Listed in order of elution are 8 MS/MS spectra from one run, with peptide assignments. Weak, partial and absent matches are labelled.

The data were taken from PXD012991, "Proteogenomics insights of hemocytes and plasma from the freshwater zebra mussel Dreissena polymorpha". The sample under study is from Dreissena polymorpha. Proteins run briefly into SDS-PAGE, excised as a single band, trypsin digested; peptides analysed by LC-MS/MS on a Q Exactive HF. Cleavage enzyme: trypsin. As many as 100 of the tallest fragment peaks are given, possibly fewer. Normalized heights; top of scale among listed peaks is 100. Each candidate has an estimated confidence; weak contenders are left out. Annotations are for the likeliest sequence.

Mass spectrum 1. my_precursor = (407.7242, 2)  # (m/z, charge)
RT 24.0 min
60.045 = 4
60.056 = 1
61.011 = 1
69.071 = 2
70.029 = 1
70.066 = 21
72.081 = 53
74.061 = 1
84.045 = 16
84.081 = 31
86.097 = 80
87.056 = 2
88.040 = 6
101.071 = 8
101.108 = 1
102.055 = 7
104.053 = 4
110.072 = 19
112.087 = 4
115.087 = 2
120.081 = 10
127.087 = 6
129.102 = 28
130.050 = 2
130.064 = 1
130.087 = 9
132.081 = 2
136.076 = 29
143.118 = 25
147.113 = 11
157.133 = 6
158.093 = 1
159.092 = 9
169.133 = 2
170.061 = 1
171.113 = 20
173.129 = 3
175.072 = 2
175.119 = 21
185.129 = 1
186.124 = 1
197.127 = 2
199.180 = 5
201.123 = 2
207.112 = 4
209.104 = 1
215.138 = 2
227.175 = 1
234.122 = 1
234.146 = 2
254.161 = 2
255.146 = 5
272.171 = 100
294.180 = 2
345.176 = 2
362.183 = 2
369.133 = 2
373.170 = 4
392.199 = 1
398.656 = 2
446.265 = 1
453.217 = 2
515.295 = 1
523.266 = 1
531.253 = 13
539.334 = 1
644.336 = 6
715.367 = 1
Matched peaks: y1 175.119; y2 272.171; y5 531.253; y6 644.336; y7 715.367; b2 171.113; y1-17 158.093; y2-18 254.161; y2-17 255.146; a2 143.118; AI-28 internal 157.133; AI internal 185.129; IGSD internal 373.170; Imm-S 60.045; Imm-P 70.066; Imm-V 72.081; Imm-L/I 86.097; Imm-D 88.040; Imm-R-17 112.087
Assignment: VAIGSDPR [75%]

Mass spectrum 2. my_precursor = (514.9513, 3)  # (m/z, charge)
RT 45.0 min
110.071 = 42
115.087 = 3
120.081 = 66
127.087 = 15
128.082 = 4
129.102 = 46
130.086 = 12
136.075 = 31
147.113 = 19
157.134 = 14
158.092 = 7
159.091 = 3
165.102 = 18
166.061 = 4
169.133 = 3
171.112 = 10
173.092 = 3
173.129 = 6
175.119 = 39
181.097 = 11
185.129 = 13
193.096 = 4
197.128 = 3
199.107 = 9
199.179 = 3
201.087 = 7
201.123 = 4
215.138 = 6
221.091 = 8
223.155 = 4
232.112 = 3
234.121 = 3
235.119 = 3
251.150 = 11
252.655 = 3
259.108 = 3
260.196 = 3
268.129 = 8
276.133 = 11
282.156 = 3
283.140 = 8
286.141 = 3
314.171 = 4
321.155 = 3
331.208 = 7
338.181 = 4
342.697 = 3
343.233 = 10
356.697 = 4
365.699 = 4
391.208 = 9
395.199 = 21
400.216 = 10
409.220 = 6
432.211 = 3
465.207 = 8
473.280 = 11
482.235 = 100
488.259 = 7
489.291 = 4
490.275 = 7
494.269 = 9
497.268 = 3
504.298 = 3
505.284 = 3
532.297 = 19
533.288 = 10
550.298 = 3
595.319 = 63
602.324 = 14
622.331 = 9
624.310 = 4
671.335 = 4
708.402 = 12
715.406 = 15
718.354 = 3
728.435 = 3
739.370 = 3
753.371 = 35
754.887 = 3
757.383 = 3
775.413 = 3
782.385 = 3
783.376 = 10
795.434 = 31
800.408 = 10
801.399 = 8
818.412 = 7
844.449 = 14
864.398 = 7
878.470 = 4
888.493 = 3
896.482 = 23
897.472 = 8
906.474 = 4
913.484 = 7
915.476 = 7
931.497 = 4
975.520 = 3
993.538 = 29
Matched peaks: none made
Assignment: not identified

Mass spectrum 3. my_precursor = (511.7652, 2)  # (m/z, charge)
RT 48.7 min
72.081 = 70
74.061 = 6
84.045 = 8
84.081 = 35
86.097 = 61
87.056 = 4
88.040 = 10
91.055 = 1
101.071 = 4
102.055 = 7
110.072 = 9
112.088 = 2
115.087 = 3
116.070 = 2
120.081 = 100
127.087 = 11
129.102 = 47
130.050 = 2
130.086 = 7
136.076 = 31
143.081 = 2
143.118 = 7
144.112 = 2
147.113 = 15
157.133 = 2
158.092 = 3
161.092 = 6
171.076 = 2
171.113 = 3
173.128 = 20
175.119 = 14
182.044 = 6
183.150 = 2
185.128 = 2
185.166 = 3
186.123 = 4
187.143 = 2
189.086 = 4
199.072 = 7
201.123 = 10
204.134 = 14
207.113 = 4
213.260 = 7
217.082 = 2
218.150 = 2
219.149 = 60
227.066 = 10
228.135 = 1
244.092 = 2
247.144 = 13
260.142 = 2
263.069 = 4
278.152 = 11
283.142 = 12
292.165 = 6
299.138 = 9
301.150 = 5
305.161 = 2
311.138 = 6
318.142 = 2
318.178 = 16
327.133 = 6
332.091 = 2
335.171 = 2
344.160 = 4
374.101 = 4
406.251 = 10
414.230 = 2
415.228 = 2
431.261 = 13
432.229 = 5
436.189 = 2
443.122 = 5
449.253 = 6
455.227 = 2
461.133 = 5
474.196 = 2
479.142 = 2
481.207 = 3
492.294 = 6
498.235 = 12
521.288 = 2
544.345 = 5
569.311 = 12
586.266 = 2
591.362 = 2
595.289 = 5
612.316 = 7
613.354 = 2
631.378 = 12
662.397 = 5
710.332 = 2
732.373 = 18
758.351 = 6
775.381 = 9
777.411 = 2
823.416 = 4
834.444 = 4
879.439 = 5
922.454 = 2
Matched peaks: y1 175.119; y4 492.294; y5 591.362; y6 662.397; y8 834.444; b2 189.086; y1-17 158.092; y2-17 305.161; b2-18 171.076; a1 74.061; a2 161.092; AVG internal 228.135; GDA internal 244.092; Imm-V 72.081; Imm-L/I 86.097; Imm-D 88.040; Imm-R-17 112.088; Imm-F 120.081
Assignment: TSGDAVGIFR [70%]

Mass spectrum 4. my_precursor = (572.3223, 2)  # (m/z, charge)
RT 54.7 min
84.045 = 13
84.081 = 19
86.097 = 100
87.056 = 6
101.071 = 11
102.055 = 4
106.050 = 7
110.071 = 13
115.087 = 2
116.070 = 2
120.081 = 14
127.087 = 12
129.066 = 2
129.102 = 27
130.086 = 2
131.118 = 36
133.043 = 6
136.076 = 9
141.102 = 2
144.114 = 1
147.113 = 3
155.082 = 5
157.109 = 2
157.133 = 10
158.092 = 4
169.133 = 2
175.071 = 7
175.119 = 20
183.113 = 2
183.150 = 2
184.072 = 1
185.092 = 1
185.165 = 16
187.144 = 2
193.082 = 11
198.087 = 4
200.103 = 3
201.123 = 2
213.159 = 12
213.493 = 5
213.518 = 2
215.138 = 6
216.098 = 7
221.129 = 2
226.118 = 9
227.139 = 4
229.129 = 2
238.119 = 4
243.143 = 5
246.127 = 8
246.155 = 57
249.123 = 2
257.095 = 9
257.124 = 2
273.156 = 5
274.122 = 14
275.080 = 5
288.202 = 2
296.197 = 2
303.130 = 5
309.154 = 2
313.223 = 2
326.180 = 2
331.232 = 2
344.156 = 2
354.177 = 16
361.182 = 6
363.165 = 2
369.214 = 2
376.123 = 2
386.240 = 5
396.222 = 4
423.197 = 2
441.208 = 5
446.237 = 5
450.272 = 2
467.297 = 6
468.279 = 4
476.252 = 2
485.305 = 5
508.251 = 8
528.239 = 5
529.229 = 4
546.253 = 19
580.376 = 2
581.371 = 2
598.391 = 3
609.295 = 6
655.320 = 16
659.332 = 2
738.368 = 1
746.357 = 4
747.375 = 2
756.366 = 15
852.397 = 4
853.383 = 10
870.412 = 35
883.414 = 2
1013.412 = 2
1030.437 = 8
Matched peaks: none made
Assignment: no peptide assigned

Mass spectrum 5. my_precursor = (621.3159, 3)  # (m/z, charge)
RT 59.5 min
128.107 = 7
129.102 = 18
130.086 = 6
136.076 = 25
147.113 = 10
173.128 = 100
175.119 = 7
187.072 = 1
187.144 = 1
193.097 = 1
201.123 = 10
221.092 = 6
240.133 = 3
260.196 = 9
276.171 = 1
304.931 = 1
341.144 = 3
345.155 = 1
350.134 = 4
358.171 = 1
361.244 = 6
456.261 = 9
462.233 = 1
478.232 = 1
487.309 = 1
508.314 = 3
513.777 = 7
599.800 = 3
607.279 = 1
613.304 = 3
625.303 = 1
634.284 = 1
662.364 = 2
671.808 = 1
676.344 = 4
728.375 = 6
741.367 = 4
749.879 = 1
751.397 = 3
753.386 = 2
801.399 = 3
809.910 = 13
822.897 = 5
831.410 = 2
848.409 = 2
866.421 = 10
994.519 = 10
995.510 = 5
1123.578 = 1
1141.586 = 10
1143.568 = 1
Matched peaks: none made
Assignment: none found

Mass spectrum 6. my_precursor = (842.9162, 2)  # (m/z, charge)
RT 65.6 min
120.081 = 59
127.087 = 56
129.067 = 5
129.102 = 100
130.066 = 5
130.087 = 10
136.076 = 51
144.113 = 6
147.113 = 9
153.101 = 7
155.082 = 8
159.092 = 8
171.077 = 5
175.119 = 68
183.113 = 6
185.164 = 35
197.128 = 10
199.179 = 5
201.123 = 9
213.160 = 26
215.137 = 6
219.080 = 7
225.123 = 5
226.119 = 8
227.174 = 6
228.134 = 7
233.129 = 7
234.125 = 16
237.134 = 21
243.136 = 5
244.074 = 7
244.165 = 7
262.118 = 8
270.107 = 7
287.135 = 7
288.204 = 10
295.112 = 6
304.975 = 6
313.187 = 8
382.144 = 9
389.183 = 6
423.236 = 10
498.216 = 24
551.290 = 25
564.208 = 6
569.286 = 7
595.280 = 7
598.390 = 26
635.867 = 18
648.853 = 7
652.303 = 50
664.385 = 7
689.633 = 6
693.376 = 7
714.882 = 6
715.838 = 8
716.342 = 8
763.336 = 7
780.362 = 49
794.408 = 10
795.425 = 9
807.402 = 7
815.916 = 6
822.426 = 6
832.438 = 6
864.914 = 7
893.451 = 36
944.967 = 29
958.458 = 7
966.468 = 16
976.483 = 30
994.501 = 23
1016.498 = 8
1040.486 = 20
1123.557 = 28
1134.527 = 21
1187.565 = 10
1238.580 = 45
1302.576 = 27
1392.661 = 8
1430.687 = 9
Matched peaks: none made
Assignment: unassigned

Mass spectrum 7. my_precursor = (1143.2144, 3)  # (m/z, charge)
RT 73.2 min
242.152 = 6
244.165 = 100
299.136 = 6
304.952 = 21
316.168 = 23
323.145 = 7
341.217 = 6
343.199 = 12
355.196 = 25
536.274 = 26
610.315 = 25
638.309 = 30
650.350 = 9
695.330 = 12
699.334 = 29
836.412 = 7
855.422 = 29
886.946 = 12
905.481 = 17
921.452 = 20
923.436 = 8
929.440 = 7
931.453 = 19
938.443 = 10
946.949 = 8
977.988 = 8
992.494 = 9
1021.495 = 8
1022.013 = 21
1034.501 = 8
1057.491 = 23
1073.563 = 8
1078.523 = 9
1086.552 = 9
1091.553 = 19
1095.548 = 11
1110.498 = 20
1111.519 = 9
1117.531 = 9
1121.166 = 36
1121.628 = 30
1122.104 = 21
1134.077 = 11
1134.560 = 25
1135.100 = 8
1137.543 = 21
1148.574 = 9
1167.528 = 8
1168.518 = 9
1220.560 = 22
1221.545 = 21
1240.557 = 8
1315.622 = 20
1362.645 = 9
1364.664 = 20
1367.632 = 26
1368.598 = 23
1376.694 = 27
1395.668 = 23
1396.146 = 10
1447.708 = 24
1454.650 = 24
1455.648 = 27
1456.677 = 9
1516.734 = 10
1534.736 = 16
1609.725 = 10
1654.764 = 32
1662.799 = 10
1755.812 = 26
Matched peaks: none made
Assignment: no reliable match

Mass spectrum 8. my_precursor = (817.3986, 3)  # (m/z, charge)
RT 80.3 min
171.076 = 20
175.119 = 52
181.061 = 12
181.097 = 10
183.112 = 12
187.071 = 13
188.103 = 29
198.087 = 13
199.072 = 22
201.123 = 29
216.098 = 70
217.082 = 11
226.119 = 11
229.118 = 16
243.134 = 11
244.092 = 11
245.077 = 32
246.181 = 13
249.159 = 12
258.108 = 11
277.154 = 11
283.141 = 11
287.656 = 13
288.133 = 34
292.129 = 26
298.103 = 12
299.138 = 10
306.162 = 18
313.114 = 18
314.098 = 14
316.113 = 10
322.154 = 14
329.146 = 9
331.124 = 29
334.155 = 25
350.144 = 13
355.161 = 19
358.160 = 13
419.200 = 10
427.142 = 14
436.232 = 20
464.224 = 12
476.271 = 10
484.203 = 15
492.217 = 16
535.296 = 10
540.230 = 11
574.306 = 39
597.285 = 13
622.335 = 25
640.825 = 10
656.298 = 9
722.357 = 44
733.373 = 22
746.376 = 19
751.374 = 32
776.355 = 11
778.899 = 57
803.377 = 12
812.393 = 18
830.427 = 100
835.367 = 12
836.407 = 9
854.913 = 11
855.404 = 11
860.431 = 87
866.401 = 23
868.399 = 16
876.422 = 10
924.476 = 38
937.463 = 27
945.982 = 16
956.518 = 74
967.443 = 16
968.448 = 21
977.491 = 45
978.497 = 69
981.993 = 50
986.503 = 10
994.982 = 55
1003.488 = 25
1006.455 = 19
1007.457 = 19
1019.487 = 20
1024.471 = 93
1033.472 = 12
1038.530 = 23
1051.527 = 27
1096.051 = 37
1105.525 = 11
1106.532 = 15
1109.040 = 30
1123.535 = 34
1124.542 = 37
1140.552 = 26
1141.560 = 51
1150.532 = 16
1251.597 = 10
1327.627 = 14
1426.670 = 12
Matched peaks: none made
Assignment: none found
Seems to contain ions of: EADELFAAGEYQVGTDESVFNR, charge 3, m/z 816.37; its peaks: y1 175.119; b3 316.113; y3 436.232; y4 535.296; y5 622.335; y6 751.374; y7 866.401; y8 967.443; y9 1024.471; y10 1123.535; y11 1251.597